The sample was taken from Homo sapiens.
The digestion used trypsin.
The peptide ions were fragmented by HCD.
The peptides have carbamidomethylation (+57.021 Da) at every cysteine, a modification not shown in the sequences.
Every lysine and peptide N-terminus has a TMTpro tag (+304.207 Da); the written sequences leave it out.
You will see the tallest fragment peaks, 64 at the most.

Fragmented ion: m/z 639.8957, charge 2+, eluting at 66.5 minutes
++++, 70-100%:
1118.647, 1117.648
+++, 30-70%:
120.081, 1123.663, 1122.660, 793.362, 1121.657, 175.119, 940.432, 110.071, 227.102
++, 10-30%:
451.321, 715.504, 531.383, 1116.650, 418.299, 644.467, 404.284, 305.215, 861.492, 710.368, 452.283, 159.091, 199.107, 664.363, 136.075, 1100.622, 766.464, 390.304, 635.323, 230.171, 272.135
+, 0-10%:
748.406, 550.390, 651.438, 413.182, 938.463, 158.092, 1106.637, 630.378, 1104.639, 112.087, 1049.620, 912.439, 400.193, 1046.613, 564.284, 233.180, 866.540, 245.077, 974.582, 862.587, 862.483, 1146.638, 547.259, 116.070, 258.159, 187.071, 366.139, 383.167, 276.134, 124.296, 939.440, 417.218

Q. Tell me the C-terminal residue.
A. R, that is, arginine.

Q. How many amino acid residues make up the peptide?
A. Length: 8 residues.

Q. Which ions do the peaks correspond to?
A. 175.12 y1 +R | 417.22 y3 +QN | 564.28 y4 +F | 635.32 y5 +A | 748.41 y6 +I | 861.49 y7 +L | 418.30 b1 +L | 531.38 b2 +L | 644.47 b3 +I | 715.50 b4 +A | 862.59 b5 +F | 158.09 y1-NH3 | 272.14 y2-NH3 | 400.19 y3-NH3 | 547.26 y4-NH3 | 390.30 a1 | 112.09 immonium R-NH3 | 120.08 immonium F | 305.22 cleaved tag

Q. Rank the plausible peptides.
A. LLIAFQNR
Match probability: 99%